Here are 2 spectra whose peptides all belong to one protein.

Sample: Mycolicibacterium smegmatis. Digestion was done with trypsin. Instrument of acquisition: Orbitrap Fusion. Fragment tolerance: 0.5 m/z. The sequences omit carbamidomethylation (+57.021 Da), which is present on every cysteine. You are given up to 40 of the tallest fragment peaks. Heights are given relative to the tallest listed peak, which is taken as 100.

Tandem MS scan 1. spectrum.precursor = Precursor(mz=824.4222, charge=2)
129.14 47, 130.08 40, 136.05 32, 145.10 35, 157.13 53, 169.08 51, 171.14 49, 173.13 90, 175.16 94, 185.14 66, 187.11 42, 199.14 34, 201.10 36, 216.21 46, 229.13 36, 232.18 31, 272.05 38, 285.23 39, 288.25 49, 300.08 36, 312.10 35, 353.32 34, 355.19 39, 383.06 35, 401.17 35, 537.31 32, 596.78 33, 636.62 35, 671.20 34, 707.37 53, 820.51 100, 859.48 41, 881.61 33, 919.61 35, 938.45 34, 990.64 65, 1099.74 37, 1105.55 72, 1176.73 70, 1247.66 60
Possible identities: {"TAVEAADAVIAVSSGMR": 0.99}
Interpreted peaks:
129.14 47 "?", 130.08 40 "?", 136.05 32 "?", 145.10 35 "a2", 157.13 53 "y1-H2O", 169.08 51 "?", 171.14 49 "?", 173.13 90 "b2", 175.16 94 "y1", 185.14 66 "?", 187.11 42 "?", 199.14 34 "?", 201.10 36 "?", 216.21 46 "?", 229.13 36 "?", 232.18 31 "?", 272.05 38 "b3", 285.23 39 "?", 288.25 49 "y2-H2O", 300.08 36 "?", 312.10 35 "?", 353.32 34 "?", 355.19 39 "?", 383.06 35 "?", 401.17 35 "b4", 537.31 32 "y5", 596.78 33 "?", 636.62 35 "?", 671.20 34 "?", 707.37 53 "y7", 820.51 100 "y8", 859.48 41 "?", 881.61 33 "?", 919.61 35 "y9", 938.45 34 "?", 990.64 65 "y10", 1099.74 37 "?", 1105.55 72 "y11", 1176.73 70 "y12", 1247.66 60 "y13"

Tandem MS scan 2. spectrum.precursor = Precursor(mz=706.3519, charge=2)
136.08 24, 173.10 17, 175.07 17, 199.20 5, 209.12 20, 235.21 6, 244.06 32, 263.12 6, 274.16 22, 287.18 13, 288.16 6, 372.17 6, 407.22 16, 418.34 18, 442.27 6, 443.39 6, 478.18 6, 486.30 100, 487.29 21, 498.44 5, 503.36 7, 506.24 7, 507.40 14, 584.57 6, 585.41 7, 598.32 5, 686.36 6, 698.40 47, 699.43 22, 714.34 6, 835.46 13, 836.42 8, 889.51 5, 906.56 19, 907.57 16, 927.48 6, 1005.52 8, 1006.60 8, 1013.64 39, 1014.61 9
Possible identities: {"DGAYVAHPDPTLR": 0.99}
Interpreted peaks:
136.08 24 "immonium Y", 173.10 17 "b2", 175.07 17 "y1", 199.20 5 "?", 209.12 20 "?", 235.21 6 "?", 244.06 32 "b3", 263.12 6 "?", 274.16 22 "?", 287.18 13 "?", 288.16 6 "?", 372.17 6 "y3-NH3", 407.22 16 "b4", 418.34 18 "y7++", 442.27 6 "?", 443.39 6 "?", 478.18 6 "a5", 486.30 100 "y4", 487.29 21 "y4 isotope", 498.44 5 "?", 503.36 7 "?", 506.24 7 "b5", 507.40 14 "?", 584.57 6 "?", 585.41 7 "?", 598.32 5 "?", 686.36 6 "a7", 698.40 47 "y6", 699.43 22 "y6 isotope", 714.34 6 "b7", 835.46 13 "y7", 836.42 8 "y7 isotope", 889.51 5 "y8-NH3", 906.56 19 "y8", 907.57 16 "?", 927.48 6 "?", 1005.52 8 "y9", 1006.60 8 "?", 1013.64 39 "?", 1014.61 9 "?"

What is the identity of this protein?
Alpha-maltose-1-phosphate synthase (glgM, A0R2E2).

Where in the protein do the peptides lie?
DGAYVAHPDPTLR (45-57), TAVEAADAVIAVSSGMR (135-151).

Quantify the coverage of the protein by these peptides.
30/387 residues (8%).